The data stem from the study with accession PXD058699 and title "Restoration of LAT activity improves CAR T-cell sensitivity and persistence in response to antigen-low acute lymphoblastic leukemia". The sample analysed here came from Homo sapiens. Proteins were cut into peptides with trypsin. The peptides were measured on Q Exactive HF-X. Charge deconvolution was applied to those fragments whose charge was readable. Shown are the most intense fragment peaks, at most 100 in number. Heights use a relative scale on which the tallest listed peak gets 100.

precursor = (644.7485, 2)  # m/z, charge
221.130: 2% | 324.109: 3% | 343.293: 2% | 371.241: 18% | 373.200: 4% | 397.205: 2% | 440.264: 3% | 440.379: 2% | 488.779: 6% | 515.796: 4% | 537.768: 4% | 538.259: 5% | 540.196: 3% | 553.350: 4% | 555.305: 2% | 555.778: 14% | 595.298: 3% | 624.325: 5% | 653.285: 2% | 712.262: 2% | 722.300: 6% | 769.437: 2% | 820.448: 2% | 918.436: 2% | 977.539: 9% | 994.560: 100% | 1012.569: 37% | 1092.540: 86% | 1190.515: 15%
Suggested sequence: RS(ph)FS(ph)IS(ph)PVR
Confidence in the match: 0.85
Could also be: other, 0.15
Mods: phosphorylation on S2, phosphorylation on S4 and phosphorylation on S6 | Calculated mass: 1287.4815 Da | Mass error: +0.7 ppm | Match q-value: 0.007 | Protein: Protein SON (SON, P18583) | Location: 2008-2016 | Organism: Homo sapiens | Observed mass: 1287.482 Da
Peak assignments: 371.241 -> y3+; 324.109 -> b2+; 440.264 -> y4-H3PO4+; 553.350 -> y5-H3PO4+; 373.200 -> b3-H3PO4+; 540.196 -> b4-H3PO4+; 653.285 -> b5-H3PO4+